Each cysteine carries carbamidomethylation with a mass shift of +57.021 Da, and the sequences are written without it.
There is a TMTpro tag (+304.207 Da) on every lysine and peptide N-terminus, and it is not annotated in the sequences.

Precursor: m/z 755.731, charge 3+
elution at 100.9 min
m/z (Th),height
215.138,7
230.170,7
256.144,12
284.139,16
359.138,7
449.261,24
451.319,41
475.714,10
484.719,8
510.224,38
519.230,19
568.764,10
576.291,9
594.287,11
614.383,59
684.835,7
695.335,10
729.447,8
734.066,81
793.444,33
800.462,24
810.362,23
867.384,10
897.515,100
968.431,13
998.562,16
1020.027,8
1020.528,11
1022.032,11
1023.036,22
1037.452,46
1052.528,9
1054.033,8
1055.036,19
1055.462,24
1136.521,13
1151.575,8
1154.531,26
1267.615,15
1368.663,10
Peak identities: y1 +K at 451.32, y2 +Y at 614.38, y3 +W at 800.46, y4 +P at 897.52, y4^2 at 449.26, y5 +T at 998.56, b2 +CE at 594.29, b3 +T at 695.34, b4 +D at 810.36, b5 +G at 867.38, b6 +T at 968.43, b7 +S at 1055.46, b8 +V at 1154.53, b9 +L at 1267.62, b10 +T at 1368.66, b7-H2O at 1037.45, b8-H2O at 1136.52, int. LT at 215.14, int. PW-CO at 256.14, int. PW at 284.14
Likeliest peptide: CETDGTSVLTPWYK
Reliability: 99%
Mods: only the fixed ones
Matched intensity: 60%
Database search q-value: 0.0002
Protein match: Nuclear cap-binding protein subunit 1 (NCBP1, Q09161)
Residues: 728-741
Precursor neutral mass: 2264.171 Da
Stretches of unproven order: C1-E2

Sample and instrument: organism=Homo sapiens. Sample conditions: strain: GSC456; material: glioblastoma stem cells; health: glioblastoma; fraction: 04. Protease used: trypsin. For these measurements the instrument was Orbitrap Fusion Lumos and fragmentation was done by HCD.